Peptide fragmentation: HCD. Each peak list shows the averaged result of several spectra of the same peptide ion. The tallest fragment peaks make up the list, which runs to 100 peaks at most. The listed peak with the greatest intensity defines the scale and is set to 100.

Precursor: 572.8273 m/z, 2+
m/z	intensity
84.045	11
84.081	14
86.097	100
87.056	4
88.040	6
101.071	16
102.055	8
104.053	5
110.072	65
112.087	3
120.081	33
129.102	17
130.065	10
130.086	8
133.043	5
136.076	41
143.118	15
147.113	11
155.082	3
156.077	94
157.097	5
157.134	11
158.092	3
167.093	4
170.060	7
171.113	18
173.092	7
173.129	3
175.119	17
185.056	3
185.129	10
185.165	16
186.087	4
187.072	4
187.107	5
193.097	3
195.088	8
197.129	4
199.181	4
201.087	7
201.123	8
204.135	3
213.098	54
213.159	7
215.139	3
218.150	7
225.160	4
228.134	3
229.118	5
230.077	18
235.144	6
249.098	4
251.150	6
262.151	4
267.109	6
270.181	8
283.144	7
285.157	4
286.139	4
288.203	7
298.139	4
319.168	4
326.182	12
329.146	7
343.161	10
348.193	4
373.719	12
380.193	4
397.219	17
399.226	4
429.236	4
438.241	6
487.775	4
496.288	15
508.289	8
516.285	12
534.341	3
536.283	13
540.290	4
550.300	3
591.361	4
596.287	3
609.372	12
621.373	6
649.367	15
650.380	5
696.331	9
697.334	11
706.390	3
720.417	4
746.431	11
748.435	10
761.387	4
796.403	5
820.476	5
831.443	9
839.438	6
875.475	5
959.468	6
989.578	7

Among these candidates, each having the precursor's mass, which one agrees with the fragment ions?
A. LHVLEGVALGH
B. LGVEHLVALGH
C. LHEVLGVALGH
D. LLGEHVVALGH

B, peptide LGVEHLVALGH. b and y ion matches: 10 for A, 19 for B, 11 for C and 10 for D.

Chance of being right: 99%
Identified fragments:
ion	m/z
y1	156.08
y2	213.10
y3	326.18
y4	397.22
y5	496.29
y6	609.37
y7	746.43
y7^2	373.72
y8	875.48
y8^2	438.24
y9^2	487.78
y10^2	516.29
b2	171.11
b3	270.18
b4	399.23
b5	536.28
b6	649.37
b7	748.44
b10	989.58
y2-H2O	195.09
y8-H2O^2	429.24
a2	143.12
a5	508.29
a6	621.37
int. GV-CO	129.10
int. GV	157.10
int. AL-CO	157.13
int. AL	185.13
int. LV-CO	185.17
int. VE-CO	201.12
int. LV	213.16
int. VE	229.12
int. EH-H2O	249.10
int. HL	251.15
int. EH	267.11
int. GVE	286.14
int. EHL	380.19
imm. E-H2O	84.05
imm. L/I	86.10
imm. E	102.06
imm. H	110.07
b6 isotope	650.38